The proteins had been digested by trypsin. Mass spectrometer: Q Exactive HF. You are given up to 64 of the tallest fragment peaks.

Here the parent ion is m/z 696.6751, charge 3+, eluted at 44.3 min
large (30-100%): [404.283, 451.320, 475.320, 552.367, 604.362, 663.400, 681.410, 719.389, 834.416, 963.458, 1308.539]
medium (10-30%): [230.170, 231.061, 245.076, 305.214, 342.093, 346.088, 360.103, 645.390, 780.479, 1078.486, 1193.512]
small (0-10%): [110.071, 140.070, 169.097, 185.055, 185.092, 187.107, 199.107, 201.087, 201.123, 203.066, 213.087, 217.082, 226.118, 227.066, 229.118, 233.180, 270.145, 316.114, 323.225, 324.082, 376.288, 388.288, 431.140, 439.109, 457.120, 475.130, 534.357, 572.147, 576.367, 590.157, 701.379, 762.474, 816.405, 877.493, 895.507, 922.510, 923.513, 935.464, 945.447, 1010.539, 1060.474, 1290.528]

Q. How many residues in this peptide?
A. A total of 13 residues.

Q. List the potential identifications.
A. (+304.21)-VAEDDEDDDVETK(+304.21)
Match probability: 99%

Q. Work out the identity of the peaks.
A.
y1	451.320
y2	552.367
y3	681.410
y4	780.479
y5	895.507
y6	1010.539
b1	404.283
b2	475.320
b3	604.362
b4	719.389
b5	834.416
b6	963.458
b7	1078.486
b8	1193.512
b9	1308.539
y2-H2O	534.357
y3-H2O	663.400
y4-H2O	762.474
y5-H2O	877.493
b4-H2O	701.379
b5-H2O	816.405
b6-H2O	945.447
b7-H2O	1060.474
b9-H2O	1290.528
a1	376.288
a3	576.367
a6	935.464
internal AE	201.087
internal VE-CO	201.123
internal DD-CO	203.066
internal ED-CO	217.082
internal ED-H2O	227.066
internal VE	229.118
internal DD	231.061
internal ED	245.076
internal AED	316.114
internal EDD-H2O	342.093
internal DDD	346.088
internal EDD	360.103
internal AEDD	431.140
internal DDED	475.130
whole tag	305.214

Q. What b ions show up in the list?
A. b1, b2, b3, b4, b5, b6, b7, b8 and b9.

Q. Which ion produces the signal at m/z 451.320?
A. m/z 451.320, ion y1, the last residue (K), charge 1+.

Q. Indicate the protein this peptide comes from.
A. Prothymosin alpha (Ptma, P06302), residues 91 to 103 (not unique: other genes encoding it, 2).

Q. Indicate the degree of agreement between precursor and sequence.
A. Theoretical m/z = 696.6753, thus error = -0.2 ppm.